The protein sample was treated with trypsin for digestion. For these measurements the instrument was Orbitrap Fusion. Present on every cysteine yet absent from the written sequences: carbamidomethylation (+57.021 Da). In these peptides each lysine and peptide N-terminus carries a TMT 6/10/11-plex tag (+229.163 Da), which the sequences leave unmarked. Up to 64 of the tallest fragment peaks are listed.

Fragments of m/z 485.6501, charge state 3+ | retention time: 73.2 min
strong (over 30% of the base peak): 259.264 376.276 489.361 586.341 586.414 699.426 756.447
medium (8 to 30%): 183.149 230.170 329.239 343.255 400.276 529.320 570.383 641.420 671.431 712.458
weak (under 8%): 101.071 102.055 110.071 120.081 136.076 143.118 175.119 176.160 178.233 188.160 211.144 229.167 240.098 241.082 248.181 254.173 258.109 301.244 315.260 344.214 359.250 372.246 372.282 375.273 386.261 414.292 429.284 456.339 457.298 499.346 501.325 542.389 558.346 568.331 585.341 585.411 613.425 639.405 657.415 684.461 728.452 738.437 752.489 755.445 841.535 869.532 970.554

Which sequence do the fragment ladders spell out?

The precursor sits at m/z 485.6501 with charge 3+, so the neutral mass is 1453.928 Da.

y series, C-terminal end first, starting from the mass of water plus a proton (19.018):
y1 376.276: +357.258 = K(+229.16)
y2 489.361: +113.085 = L/I
y3 586.414: +97.053 = P
Between the last y ion and the whole peptide (MH+): 868.52 = a gap (residues unknown)

b-ion series, N-terminus onward, starting at 1.007 (a proton):
b1 329.239: +328.232 = V with the terminal +229.16
b2 400.276: +71.037 = A
b3 529.320: +129.044 = E
b4 586.341: +57.021 = G
b5 699.426: +113.085 = L/I
b6 756.447: +57.021 = G
b7 869.532: +113.085 = L/I
Last b -> MH+ - H2O (whole peptide): 567.39 = a gap (residues unknown)

This spectrum was matched to VAEGLGLPIK, which has a computed mass of 1453.927 Da. These steps cannot tell L from I.

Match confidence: 0.99
Assigned peaks: 102.055 -> immonium E; 183.149 -> internal-LP-CO; 211.144 -> internal-LP; 230.170 -> cleaved tag; 240.098 -> internal-AEG-H2O; 258.109 -> internal-AEG; 301.244 -> a1; 329.239 -> b1; 359.250 -> y1-NH3; 372.282 -> a2; 376.276 -> y1; 400.276 -> b2; 489.361 -> y2; 501.325 -> a3; 529.320 -> b3; 558.346 -> a4; 568.331 -> b4-H2O; 586.341 -> b4; 586.414 -> y3; 671.431 -> a5; 699.426 -> b5; 728.452 -> a6; 738.437 -> b6-H2O; 756.447 -> b6; 841.535 -> a7; 869.532 -> b7